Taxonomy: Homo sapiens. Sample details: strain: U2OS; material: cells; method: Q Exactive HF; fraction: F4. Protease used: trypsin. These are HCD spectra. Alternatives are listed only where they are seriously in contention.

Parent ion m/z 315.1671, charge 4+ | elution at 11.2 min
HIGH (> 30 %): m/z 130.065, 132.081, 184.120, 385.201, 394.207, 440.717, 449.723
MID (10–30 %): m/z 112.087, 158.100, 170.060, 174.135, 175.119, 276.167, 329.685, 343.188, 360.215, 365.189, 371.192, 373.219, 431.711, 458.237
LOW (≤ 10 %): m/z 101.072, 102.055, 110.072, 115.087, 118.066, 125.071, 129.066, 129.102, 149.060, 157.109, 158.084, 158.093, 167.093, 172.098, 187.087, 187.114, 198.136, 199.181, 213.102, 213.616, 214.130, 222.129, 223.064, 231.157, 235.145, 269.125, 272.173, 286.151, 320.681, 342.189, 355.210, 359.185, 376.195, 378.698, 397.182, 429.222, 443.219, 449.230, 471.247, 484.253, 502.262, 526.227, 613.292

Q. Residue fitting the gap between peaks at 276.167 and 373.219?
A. Measured gap 97.052 versus residue mass 97.053: a match to proline (P).

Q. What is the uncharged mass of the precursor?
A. Using (m/z − 1.00728) × 4, the mass is 1256.639 Da.

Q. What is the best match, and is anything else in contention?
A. RWQEREPTR
Confidence: 99%

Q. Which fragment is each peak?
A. 449.723 (y7-NH3^2+), 394.207 (y6^2+), 385.201 (y6-H2O^2+), 175.119 (y1), 373.219 (y3), 343.188 (b2), 329.685 (y5^2+), 458.237 (y7^2+), 112.087 (immonium R-NH3), 276.167 (y2), 172.098 (b2^2+), 449.230 (y7-H2O^2+), 320.681 (y5-H2O^2+), 157.109 (y1-H2O), 484.253 (y4-H2O), 502.262 (y4), 355.210 (y3-H2O), 102.055 (immonium E), 158.093 (y1-NH3), 378.698 (b5^2+), 471.247 (b3), 101.072 (immonium Q), 187.114 (y3^2+), 443.219 (b6^2+)